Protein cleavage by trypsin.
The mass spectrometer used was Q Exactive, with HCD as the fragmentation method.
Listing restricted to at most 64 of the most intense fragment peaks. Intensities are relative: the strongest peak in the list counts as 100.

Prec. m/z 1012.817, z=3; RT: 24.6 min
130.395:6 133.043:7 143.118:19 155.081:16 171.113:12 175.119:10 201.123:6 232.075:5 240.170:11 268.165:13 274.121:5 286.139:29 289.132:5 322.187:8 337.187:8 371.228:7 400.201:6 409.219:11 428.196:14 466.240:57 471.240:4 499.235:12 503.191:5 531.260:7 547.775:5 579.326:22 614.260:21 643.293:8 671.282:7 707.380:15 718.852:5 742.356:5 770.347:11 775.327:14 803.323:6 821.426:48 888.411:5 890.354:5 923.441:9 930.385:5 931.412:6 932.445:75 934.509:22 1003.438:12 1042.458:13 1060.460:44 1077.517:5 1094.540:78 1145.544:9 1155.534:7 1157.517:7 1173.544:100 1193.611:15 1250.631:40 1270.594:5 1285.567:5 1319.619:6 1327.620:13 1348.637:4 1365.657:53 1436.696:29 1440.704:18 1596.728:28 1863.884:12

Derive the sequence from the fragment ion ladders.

Precursor neutral mass is 3035.429 Da (m/z 1012.817, charge state 3+).

From a start of water plus a proton (19.018), the y ions read from the C-terminal end:
y1 175.119: +156.101 = R
y2 322.187: +147.068 = F
y3 409.219: +87.032 = S
y4 466.240: +57.021 = G
y5 579.326: +113.086 = L/I
y6 707.380: +128.054 = Q
y7 821.426: +114.046 = N
y8 934.509: +113.083 = L/I
y9 1094.540: +160.031 = C(+57.02)
y10 1193.611: +99.071 = V
y11 1250.631: +57.020 = G
y12 1365.657: +115.026 = possibly D
y13 1436.696: +71.039 = A
y14 1596.728: +160.032 = C(+57.02)
y? 1863.884: +267.156 = an open gap
Beyond the last y ion, up to the whole peptide (MH+): 1172.55 = an open gap

b ladder, read from the N-terminal end, beginning with a proton (1.007):
b2 171.113: +170.106 = tentatively A + V, or G + L/I, order unknown
b3 286.139: +115.026 = D
b? 643.293: +357.154 = an open gap
b? 803.323: +160.030 = C(+57.02)
b? 931.412: +128.089 = K
b? 1060.460: +129.048 = E
b? 1173.544: +113.084 = L/I
b? 1270.594: +97.050 = P
b? 1327.620: +57.026 = G
b? 1440.704: +113.084 = L/I

These steps get as far as <gap 170.106>D<gap 357.154>C[Carbamidomethyl]KELPGLC[Carbamidomethyl]A<gap 115.026>GVC[Carbamidomethyl]LNQLGSFR, leaving the gaps open. Each L may be isoleucine.

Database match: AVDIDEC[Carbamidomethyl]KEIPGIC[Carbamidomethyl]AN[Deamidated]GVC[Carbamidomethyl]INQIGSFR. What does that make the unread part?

170.106 Da is AV, whose residues add up to 170.106.
357.154 Da is IDE, whose residues add up to 357.154.
115.026 Da is N[Deamidated], whose residues add up to 115.027.
Its calculated mass is 3035.415 Da, and the precursor gives 3035.429.

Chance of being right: 99%
Assignments: [(1173.544, "b10"), (1094.540, "y9"), (932.445, "y17^2+"), (466.240, "y4"), (1365.657, "y12"), (821.426, "y7"), (1060.460, "b9"), (1250.631, "y11"), (286.139, "b3"), (1436.696, "y13"), (1596.728, "y14"), (579.326, "y5"), (934.509, "y8"), (614.260, "internal PGIC[Carbamidomethyl]AN[Deamidated]"), (143.118, "a2"), (1440.704, "b13"), (155.081, "internal PG"), (1193.611, "y10"), (707.380, "y6"), (775.327, "a7"), (428.196, "internal PGIC[Carbamidomethyl]"), (1327.620, "b12"), (268.165, "internal IPG"), (1042.458, "b9-18"), (1863.884, "y17"), (499.235, "internal PGIC[Carbamidomethyl]A"), (171.113, "b2"), (409.219, "y3"), (175.119, "y1"), (1145.544, "a10"), (923.441, "y17-18^2+"), (643.293, "b6"), (322.187, "y2"), (133.043, "Imm-C(cam)"), (371.228, "internal KEI"), (1155.534, "b10-18"), (531.260, "internal C[Carbamidomethyl]KEI"), (931.412, "b8"), (803.323, "b7"), (1077.517, "y9-17"), (1270.594, "b11"), (547.775, "y9^2+"), (232.075, "internal C[Carbamidomethyl]A"), (274.121, "internal IC[Carbamidomethyl]"), (718.852, "y13^2+"), (289.132, "internal C[Carbamidomethyl]K"), (1348.637, "y12-17")]